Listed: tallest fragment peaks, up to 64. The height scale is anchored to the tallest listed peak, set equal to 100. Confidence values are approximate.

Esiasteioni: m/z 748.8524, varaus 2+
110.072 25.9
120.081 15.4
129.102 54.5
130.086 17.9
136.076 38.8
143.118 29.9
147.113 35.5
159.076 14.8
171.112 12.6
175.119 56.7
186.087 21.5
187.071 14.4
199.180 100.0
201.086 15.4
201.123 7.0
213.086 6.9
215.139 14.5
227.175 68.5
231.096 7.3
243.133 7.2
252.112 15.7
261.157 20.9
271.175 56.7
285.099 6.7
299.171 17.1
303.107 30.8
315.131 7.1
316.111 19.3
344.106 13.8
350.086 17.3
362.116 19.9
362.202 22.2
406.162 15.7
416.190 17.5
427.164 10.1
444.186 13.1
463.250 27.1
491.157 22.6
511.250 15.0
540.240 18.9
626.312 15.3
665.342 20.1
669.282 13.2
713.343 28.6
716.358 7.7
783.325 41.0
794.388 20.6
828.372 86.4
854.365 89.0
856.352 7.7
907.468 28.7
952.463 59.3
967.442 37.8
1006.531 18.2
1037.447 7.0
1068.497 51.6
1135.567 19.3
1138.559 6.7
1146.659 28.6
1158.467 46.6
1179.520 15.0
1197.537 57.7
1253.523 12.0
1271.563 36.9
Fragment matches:
175.12	y1
540.24	y4
669.28	y5
783.33	y6
854.37	y7
967.44	y8
1068.50	y9
1197.54	y10
186.09	b3
299.17	b4
1179.52	y10-H2O
511.25	b6-H2O
271.18	a4
315.13	int ANE
136.08	imm. Y
Best hit: AGGIETIANEYSDR isolated at M+1
Confidence: high
Elemental formula: C62H98N18O25
Bonds covered: 9 of 13
Observed mass: 1495.690 Da (M+1 peak)

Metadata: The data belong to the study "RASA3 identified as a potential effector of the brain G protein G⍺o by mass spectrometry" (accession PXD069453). The sample derives from Mus musculus. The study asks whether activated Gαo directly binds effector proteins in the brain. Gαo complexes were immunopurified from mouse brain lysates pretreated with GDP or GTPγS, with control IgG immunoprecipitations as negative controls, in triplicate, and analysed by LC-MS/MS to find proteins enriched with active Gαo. Conditions of this sample: material: whole brain lysate immunoprecipitate; treatment: anti-Gαo IP, GDP; dose: 100 µM nucleotide; extract: gel plug in-gel tryptic digest. The enzyme used for digestion was trypsin. Fragment spectra were generated by HCD and measured on Q Exactive Plus.